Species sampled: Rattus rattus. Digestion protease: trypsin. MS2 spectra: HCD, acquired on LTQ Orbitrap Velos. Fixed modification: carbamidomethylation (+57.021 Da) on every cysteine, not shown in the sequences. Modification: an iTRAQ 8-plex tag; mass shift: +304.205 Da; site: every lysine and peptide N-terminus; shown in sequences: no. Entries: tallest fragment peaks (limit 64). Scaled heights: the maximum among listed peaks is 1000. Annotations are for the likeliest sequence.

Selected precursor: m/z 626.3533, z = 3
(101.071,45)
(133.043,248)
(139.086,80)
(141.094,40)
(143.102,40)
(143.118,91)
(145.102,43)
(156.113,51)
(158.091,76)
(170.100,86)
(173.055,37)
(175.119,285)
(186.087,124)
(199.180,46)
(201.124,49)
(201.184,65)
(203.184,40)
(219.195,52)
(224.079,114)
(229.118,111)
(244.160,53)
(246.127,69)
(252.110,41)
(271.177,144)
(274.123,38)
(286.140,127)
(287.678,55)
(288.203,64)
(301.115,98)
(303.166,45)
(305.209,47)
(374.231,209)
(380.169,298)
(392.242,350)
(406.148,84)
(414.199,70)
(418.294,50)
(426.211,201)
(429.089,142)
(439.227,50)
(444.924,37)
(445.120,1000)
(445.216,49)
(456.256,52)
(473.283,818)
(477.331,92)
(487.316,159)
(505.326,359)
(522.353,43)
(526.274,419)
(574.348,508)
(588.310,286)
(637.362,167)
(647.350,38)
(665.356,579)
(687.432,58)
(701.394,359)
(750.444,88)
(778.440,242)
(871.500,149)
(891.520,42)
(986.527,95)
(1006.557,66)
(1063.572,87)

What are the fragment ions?
175.119 y1, 288.203 y2, 473.283 y4, 588.310 y5, 701.394 y6, 871.500 y8, 986.527 y9, 392.242 b1, 505.326 b2, 665.356 b3, 778.440 b4, 891.520 b5, 1006.557 b6, 1063.572 b7, 158.091 y1-NH3, 271.177 y2-NH3, 456.256 y4-NH3, 487.316 b2-H2O, 647.350 b3-H2O, 477.331 a2, 637.362 a3, 750.444 a4, 173.055 int. DG, 186.087 int. GQ, 201.124 int. LD-CO, 229.118 int. LD, 246.127 int. LC-CO, 274.123 int. LC, 286.140 int. LDG, 301.115 int. DGQ, 414.199 int. LDGQ, 101.071 imm. Q, 133.043 imm. C(cam), 305.209 tag ion

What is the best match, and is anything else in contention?
SLCLLDGILDGQIR, confident, 99%

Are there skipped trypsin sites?
Missed cleavages: none.

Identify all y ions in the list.
y1, y2, y4, y5, y6, y8 and y9.